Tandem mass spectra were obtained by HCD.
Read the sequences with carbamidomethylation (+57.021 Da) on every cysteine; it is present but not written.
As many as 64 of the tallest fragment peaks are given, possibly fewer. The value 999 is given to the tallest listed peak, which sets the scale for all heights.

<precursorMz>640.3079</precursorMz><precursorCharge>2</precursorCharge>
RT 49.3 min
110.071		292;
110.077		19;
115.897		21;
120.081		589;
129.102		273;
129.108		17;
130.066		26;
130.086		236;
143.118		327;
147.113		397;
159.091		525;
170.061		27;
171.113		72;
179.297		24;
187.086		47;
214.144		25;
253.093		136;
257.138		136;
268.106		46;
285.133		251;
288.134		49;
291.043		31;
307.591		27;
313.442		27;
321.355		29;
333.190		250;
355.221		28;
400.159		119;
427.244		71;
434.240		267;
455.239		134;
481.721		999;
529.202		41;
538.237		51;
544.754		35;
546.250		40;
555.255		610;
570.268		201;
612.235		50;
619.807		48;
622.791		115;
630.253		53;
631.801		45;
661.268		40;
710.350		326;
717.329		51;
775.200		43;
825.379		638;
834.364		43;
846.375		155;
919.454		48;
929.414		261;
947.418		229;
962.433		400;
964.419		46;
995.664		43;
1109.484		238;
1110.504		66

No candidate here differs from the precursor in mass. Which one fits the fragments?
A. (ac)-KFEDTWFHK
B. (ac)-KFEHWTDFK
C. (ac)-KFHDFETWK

Choice C, (ac)-KFHDFETWK. Compare the matched b and y ions: 6 for A, 6 for B and 14 for C.

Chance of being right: 99%
Matched peaks: {"y7(2+)": 481.721, "y6": 825.379, "y8(2+)": 555.255, "Imm-F": 120.081, "Imm-W": 159.091, "y7": 962.433, "y1": 147.113, "a1": 143.118, "y5": 710.350, "Imm-H": 110.071, "y1-18": 129.102, "y3": 434.240, "b7-18": 929.414, "internal FH": 285.133, "y2": 333.190, "y1-17": 130.086, "b7": 947.418, "b4": 570.268, "b6": 846.375, "internal HD": 253.093, "internal FH-28": 257.138, "b3": 455.239, "internal FHD": 400.159, "b1": 171.113, "a3": 427.244, "b5": 717.329, "internal TW": 288.134, "prec-17(2+)": 631.801, "internal HDFE": 529.202, "y4-17": 546.250}